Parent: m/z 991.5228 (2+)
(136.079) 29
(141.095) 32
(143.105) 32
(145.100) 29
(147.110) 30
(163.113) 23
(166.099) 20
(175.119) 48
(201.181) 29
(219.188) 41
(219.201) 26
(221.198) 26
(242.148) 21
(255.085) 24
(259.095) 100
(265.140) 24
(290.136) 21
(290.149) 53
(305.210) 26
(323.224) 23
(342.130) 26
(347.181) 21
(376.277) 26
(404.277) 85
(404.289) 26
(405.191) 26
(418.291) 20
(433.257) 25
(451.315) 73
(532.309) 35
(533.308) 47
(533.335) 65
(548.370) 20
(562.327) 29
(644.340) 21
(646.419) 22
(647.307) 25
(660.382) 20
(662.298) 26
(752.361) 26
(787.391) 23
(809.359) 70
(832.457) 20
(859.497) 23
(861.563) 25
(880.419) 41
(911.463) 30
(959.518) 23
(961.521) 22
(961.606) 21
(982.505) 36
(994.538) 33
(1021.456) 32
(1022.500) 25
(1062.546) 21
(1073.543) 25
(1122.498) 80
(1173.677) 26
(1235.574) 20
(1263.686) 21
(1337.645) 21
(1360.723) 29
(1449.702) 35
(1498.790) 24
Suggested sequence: (itraq8)-VELTITPDFAWDDR, near certain, 99%
Formula: C83[13C]7H136N21[15N]O28
Calculated monoisotopic mass: 1981.0100 Da
Precursor mass error: +10.6 ppm
Matched intensity: 30%
Bonds covered: 10 of 13
Measured neutral mass: 1981.031 Da
Order taken from the database: P7-D8, A10-D12
Ion assignments: 175.119 (y1) | 290.149 (y2) | 404.277 (b1) | 533.335 (b2) | 646.419 (b3) | 662.298 (y5) | 809.359 (y6) | 961.606 (b6) | 982.505 (precursor-H2O++) | 1021.456 (y8) | 1122.498 (y9) | 1173.677 (b8) | 1235.574 (y10) | 1449.702 (y12)

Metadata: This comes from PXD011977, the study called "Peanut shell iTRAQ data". Organism(s): Arachis hypogaea. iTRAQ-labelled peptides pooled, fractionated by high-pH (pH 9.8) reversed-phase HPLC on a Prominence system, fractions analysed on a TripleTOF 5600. Enzyme: trypsin. The data come from TripleTOF 5600.